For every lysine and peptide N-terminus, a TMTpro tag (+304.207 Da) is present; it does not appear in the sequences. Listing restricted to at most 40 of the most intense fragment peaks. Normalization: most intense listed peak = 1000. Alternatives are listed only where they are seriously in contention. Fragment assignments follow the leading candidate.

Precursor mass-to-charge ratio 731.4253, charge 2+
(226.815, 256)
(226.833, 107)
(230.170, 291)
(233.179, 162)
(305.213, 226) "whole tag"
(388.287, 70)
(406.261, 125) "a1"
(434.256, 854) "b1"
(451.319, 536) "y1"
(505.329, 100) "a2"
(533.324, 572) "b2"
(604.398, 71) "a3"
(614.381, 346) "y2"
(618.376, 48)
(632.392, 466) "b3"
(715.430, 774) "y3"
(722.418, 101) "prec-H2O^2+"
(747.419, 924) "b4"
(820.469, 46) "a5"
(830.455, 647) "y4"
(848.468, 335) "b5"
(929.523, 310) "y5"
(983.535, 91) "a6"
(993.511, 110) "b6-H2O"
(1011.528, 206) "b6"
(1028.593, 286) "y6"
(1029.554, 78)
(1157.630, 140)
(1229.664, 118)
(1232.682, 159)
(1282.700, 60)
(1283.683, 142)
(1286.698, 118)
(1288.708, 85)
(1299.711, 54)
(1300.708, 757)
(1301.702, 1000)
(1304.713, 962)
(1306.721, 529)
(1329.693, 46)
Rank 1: EVVDTYK
How sure: 99%
Could also be: none
Modifications: only the fixed ones
Matched intensity: 58%
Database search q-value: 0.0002
Precursor neutral mass: 1460.836 Da
Residues whose order the peaks leave open: none

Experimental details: Enzyme used for proteolysis: trypsin. The peptides were measured on Orbitrap Fusion Lumos.